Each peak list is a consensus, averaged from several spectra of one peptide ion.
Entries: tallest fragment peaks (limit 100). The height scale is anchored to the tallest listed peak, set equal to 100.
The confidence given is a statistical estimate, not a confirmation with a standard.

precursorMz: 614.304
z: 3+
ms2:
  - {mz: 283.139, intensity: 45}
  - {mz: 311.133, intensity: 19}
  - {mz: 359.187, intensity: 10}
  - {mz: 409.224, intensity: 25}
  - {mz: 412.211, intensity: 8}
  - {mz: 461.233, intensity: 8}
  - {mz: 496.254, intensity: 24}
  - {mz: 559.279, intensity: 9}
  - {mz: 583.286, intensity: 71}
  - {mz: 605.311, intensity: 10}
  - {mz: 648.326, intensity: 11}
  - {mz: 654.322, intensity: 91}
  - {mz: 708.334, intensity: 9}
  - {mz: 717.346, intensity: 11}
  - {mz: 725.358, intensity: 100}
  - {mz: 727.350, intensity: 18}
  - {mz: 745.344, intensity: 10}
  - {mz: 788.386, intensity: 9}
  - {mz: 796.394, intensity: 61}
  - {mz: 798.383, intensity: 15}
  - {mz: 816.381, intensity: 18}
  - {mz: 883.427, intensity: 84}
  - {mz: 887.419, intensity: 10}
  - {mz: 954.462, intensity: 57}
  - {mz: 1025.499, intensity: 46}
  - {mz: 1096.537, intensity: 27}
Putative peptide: YFFSSLAAASAAASSPHR, probability 0.99
Mods: none; Elemental formula: C83H121N23O25; Bonds covered: 12 of 17; Residues the ladder does not order: Y1-F2, F3-S5, P16-R18
Peak annotations: 283.139 (a2) | 311.133 (b2) | 359.187 (internal-SSLA) | 409.224 (y3) | 496.254 (y4) | 583.286 (y5) | 605.311 (y13 2+) | 654.322 (y6) | 708.334 (y7-NH3) | 717.346 (a6) | 725.358 (y7) | 745.344 (b6) | 788.386 (a7) | 796.394 (y8) | 816.381 (b7) | 883.427 (y9) | 887.419 (b8) | 954.462 (y10) | 1025.499 (y11) | 1096.537 (y12)

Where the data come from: The origin of the sample is Zea mays. Peptide fragmentation: CID.